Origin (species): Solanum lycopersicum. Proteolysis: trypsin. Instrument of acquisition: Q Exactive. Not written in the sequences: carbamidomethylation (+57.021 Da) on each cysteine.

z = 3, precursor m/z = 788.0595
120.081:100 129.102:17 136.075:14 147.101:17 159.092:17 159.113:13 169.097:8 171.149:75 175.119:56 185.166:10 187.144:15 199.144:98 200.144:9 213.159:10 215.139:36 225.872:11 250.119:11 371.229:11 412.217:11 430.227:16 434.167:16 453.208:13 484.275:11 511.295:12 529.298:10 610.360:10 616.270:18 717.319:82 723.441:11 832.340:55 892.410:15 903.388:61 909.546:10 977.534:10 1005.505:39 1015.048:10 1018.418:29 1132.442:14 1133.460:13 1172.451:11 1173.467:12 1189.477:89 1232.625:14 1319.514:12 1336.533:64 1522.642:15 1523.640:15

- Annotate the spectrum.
  175.119 (y1); 453.208 (y3); 616.270 (y4); 717.319 (y5); 832.340 (y6); 903.388 (y7); 1018.418 (y8); 1132.442 (y9); 1189.477 (y10); 1336.533 (y11); 1522.642 (y13); 199.144 (b2); 1172.451 (y10-NH3); 1319.514 (y11-NH3); 610.360 (b7-H2O); 723.441 (b8-H2O); 909.546 (b10-H2O); 171.149 (a2); 185.166 (internal VI-CO); 187.144 (internal IT-CO); 213.159 (internal VI); 215.139 (internal IT); 371.229 (internal VITG); 434.167 (internal FGND); 120.081 (immonium F); 136.075 (immonium Y); 1523.640 (y13 iso1)

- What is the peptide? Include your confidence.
  VVITGTGLVSVFGNDADTYYDR
Est. probability: 99%